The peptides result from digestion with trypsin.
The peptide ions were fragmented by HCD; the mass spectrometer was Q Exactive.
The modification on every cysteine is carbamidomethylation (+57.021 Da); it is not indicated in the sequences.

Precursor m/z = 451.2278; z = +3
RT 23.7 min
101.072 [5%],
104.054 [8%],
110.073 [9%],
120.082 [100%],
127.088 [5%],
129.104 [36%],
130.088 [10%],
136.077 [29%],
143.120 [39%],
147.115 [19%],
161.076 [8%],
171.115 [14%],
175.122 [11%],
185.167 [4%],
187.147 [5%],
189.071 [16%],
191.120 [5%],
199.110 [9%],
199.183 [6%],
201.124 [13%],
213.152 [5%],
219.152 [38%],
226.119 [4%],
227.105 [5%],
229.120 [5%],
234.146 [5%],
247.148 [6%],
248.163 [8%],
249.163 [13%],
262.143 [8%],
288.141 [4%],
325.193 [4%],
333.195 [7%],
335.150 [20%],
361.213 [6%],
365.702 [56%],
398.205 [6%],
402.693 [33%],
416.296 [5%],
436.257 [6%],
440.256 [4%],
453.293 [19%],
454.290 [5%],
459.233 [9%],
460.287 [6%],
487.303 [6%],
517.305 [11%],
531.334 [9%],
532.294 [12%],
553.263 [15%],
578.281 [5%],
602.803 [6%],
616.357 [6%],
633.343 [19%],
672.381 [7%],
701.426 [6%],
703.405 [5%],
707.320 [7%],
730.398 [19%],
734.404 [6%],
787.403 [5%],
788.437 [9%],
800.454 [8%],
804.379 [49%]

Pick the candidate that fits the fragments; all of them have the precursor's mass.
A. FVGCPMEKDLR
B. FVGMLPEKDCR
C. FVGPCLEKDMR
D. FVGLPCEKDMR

Answer: B, FVGMLPEKDCR. The b and y ion matches total 5 for A, 10 for B, 4 for C and 4 for D.

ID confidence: 99%
Matched peaks: 104.054 M immonium, 120.082 F immonium, 175.122 y1, 219.152 a2, 247.148 b2, 288.141 internal VGM, 335.150 y2, 402.693 y6^2+, 459.233 y7^2+, 553.263 y9^2+, 578.281 y4, 602.803 y10^2+, 707.320 y5, 804.379 y6